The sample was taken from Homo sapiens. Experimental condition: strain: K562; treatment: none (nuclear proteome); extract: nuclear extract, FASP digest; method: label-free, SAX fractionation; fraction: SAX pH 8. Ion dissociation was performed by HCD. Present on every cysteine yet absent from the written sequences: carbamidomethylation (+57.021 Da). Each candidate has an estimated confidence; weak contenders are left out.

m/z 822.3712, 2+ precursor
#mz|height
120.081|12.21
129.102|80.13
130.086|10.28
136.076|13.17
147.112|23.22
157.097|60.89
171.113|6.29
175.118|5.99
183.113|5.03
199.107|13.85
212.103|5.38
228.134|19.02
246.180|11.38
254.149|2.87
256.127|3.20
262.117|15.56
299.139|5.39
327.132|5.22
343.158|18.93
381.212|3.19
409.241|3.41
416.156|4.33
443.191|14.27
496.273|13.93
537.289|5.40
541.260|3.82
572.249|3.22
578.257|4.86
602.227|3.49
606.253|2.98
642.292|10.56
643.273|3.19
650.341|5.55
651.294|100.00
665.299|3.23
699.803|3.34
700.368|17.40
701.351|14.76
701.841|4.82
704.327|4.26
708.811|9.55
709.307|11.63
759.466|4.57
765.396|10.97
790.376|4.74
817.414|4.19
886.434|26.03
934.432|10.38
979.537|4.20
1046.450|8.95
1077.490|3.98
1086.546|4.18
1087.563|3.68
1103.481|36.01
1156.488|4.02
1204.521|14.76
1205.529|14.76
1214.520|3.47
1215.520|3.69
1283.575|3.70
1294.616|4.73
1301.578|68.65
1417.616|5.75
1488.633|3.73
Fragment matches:
| m/z | ion |
|---|---|
| 147.112 | y(1) +K |
| 246.180 | y(2) +V |
| 409.241 | y(3) +Y |
| 496.273 | y(4) +S |
| 700.368 | y(6) +GF |
| 886.434 | y(8) +GE |
| 1046.450 | y(9) +C |
| 1103.481 | y(10) +G |
| 1204.521 | y(11) +T |
| 1301.578 | y(12) +P |
| 651.294 | y(12)^2+ |
| 708.811 | y(13)^2+ +D |
| 157.097 | b(2) +GV |
| 228.134 | b(3) +A |
| 343.158 | b(4) +D |
| 541.260 | b(6) +PT |
| 130.086 | y(1)-17 |
| 1283.575 | y(12)-18 |
| 642.292 | y(12)-18^2+ |
| 699.803 | y(13)-18^2+ |
| 129.102 | a(2) |
| 171.113 | internal-VA |
| 199.107 | internal-PT |
| 256.127 | internal-PTG |
| 416.156 | internal-PTGC |
| 120.081 | imm(F) |
| 136.076 | imm(Y) |
| 709.307 | y(13)^2+ M+1 |
| 1205.529 | y(11) M+1 |
Proposed peptide: GVADPTGCGEGFSYVK, 99%
Modifications: only the fixed ones; Formula: C71H106N18O25S; Calculated monoisotopic mass: 1642.7297 Da; Mass error: -1.1 ppm